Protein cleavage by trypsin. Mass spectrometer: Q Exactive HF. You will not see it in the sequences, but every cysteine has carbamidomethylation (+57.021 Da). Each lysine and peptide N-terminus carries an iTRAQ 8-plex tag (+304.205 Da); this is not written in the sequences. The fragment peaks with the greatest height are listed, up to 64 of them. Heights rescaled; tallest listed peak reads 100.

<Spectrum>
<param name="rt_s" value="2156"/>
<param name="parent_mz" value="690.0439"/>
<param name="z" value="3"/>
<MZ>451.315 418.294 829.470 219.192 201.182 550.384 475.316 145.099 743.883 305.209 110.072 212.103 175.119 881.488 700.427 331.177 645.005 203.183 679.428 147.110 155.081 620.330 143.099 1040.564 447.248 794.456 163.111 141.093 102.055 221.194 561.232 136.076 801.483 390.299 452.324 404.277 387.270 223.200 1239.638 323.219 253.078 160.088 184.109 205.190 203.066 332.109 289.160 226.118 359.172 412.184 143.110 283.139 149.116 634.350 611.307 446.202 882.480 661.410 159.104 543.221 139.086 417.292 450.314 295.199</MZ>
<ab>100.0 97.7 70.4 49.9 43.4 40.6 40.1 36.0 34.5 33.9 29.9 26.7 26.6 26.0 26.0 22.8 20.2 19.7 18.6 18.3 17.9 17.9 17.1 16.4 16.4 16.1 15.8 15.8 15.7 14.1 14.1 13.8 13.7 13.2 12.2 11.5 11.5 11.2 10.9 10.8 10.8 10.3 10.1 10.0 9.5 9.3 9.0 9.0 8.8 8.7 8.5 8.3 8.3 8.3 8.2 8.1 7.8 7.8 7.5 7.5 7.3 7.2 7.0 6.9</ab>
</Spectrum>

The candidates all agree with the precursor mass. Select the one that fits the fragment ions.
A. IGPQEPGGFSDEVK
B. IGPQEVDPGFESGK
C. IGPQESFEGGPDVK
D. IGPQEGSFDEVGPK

Candidate A. The b and y ions that match come to 12 for A, 7 for B, 8 for C and 7 for D.

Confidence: high, 99%
Explained peaks:
451.32,y1
418.29,b1
829.47,b5
550.38,y2
475.32,b2
305.21,intact tag
212.10,internal-PGG
881.49,y5
700.43,b4
679.43,y3
620.33,y9++
1040.56,b8
794.46,y4
102.06,immonium E
561.23,internal-PGGFSD
390.30,a1
1239.64,y9
332.11,internal-SDE
359.17,internal-PGGF
412.18,internal-GPQE
283.14,internal-GPQ
446.20,internal-PGGFS
661.41,y3-H2O